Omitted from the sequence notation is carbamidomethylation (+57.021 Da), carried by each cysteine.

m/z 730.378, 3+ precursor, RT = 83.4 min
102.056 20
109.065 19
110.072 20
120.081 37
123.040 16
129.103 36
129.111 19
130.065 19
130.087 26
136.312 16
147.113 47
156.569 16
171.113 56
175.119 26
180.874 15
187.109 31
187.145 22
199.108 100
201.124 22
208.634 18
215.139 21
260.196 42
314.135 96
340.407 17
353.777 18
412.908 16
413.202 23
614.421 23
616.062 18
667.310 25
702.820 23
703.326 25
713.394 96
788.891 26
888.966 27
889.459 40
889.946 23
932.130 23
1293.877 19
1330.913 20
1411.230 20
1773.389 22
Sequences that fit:
1. [+27.9949]-GIDVSLEEEHSVHDVAALLK, probability 0.40
Precursor neutral mass: 2188.112 Da
Fragment annotation: 102.056: immonium E; 110.072: immonium H; 129.103: y(1)-H2O; 130.087: y(1)-NH3; 147.113: y(1); 171.113: a(2); 187.109: VS internal; 187.145: y(3)++; 199.108: b(2); 201.124: SL internal; 260.196: y(2); 314.135: b(3); 413.202: b(4); 614.421: y(6); 788.891: y(14)++; 888.966: y(16)++

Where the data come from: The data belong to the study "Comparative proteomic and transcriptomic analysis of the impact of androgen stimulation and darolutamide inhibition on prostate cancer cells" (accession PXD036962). Organism(s): Homo sapiens. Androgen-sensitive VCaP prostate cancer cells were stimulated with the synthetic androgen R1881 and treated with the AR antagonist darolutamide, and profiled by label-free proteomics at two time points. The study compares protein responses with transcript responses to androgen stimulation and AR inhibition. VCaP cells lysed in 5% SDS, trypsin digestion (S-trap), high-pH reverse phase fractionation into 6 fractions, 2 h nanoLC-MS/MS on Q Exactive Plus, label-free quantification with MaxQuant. Proteolytic enzyme: trypsin. Acquisition: HCD on Q Exactive Plus.